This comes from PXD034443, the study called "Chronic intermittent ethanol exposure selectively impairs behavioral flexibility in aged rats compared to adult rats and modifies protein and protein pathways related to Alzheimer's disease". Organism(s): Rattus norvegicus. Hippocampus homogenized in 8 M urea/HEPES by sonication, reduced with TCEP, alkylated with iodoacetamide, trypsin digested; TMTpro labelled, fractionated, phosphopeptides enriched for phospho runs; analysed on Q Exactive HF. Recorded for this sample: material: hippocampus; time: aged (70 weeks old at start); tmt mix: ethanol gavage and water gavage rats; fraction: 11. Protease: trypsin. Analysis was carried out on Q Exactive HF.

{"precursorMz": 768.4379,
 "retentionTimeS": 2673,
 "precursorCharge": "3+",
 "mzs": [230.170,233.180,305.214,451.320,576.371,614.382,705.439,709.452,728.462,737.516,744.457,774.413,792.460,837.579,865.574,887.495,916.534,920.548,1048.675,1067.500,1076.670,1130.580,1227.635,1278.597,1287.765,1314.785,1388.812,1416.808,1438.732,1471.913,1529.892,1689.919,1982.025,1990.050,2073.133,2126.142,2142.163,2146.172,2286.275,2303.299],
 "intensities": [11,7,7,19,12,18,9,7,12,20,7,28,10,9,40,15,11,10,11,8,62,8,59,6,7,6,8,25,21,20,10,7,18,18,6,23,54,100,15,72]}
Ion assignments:
m/z 305.214: tag ion
m/z 451.320: y1
m/z 614.382: y2
m/z 737.516: b1
m/z 774.413: y3
m/z 837.579: a2
m/z 865.574: b2
m/z 887.495: y4
m/z 1048.675: a4
m/z 1076.670: b4
m/z 1130.580: y7
m/z 1227.635: y8
m/z 1287.765: b7
m/z 1388.812: a8
m/z 1416.808: b8
m/z 1438.732: y10
m/z 1529.892: b9
m/z 1689.919: b10
m/z 2303.299: precursor
Hits:
1. (tmtpro)-K(tmtpro)QPNPGGELC(cam)YK(tmtpro) [0.99]
Formula: C84[13C]21H170N20[15N]6O28S | Monoisotopic mass: 2302.2925 Da | Bonds covered: 9 of 11 | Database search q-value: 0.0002 | Organism: Rattus norvegicus